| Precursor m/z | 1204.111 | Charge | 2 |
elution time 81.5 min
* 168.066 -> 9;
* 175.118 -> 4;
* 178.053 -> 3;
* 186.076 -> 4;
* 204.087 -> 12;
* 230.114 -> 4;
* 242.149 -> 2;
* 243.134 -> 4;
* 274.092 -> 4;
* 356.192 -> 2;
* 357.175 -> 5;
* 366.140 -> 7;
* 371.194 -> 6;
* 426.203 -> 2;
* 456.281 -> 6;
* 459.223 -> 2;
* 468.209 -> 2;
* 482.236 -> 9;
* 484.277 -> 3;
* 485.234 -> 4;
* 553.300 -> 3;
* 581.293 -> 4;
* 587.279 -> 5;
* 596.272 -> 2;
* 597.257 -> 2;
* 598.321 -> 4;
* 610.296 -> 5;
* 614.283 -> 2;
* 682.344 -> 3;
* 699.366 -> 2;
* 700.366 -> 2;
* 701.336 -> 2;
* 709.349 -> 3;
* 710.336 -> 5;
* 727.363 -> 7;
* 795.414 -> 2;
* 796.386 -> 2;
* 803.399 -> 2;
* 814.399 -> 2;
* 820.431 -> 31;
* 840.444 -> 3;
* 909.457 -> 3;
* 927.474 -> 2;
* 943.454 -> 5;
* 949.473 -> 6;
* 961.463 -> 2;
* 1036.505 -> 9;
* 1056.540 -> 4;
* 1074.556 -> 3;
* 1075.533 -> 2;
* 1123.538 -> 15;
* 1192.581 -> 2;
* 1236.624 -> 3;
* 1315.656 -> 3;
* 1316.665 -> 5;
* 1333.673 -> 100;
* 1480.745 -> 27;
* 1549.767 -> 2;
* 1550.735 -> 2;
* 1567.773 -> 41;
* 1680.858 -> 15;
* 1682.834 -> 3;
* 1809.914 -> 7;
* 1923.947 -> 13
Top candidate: LEAGINQ(+0.98)LSFPLSSEPIQGSYR
Posterior probability: 0.99
Explained intensity: 77%; Source protein: Pregnancy zone protein (PZP, P20742); Location: 182-203; Neutral mass: 2406.207 Da; Residues the ladder does not order: L1-E2, A3-G4, P16-I17, G19-Y21
Peaks accounted for: y1 175.118, int IQ 242.149, b2 243.134, int AGIN 356.192, int INQ(+0.98) 357.175, b4 371.194, a5 456.281, y4 482.236, b5 484.277, b6-NH3 581.293, b6 598.321, y5 610.296, a7 699.366, b7-H2O 709.349, b7-NH3 710.336, b7 727.363, y7-NH3 803.399, y7 820.431, b8 840.444, b9 927.474, y8 949.473, y9 1036.505, b10-H2O 1056.540, b10 1074.556, y10 1123.538, y11 1236.624, y12-H2O 1315.656, y12 1333.673, y13 1480.745, y14-H2O 1549.767, y14-NH3 1550.735, y14 1567.773, y15 1680.858, y16 1809.914, y17 1923.947

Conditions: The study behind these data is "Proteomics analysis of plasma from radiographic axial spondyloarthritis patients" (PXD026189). The sample is from Homo sapiens. Recorded for this sample: material: depleted plasma; treatment: adalimumab; clinical group: axial spondyloarthritis, responder. Digestion of the proteins employed trypsin. Mass spectrometer used: Q Exactive HF.